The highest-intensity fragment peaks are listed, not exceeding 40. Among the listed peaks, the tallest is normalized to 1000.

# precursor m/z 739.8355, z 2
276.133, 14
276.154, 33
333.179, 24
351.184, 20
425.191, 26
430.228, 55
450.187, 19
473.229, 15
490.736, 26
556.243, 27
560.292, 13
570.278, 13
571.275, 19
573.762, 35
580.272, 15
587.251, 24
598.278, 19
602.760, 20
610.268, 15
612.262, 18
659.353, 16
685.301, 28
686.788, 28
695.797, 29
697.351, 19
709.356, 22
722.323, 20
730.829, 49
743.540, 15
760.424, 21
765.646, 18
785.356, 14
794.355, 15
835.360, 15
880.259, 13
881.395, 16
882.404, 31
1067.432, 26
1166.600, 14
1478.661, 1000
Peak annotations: [(276.154, "y(2)"), (333.179, "y(3)"), (430.228, "y(4)"), (794.355, "y(7)"), (881.395, "y(8)"), (598.278, "b(5)"), (685.301, "b(6)"), (573.762, "b(10)++"), (695.797, "y(12)-NH3++"), (580.272, "b(5)-H2O"), (570.278, "a(5)"), (730.829, "precursor-H2O++"), (1478.661, "precursor")]
Candidate: ANFQHSSYNPGEK [0.90]
Mods: none
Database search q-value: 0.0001
Precursor neutral mass: 1477.656 Da
Stretches of unproven order: A1-H5, S7-N9, E12-K13

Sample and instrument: Organism of origin: Saccharomyces cerevisiae. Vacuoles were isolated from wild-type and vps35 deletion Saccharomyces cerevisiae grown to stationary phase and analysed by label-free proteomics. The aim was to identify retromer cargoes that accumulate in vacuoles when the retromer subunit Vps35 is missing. Conditions of this sample: strain: BY4741; material: isolated vacuoles; genotype: vps35 deletion; time: stationary phase. Proteolysis was carried out with trypsin. The mass spectrometer used for acquisition was timsTOF Pro.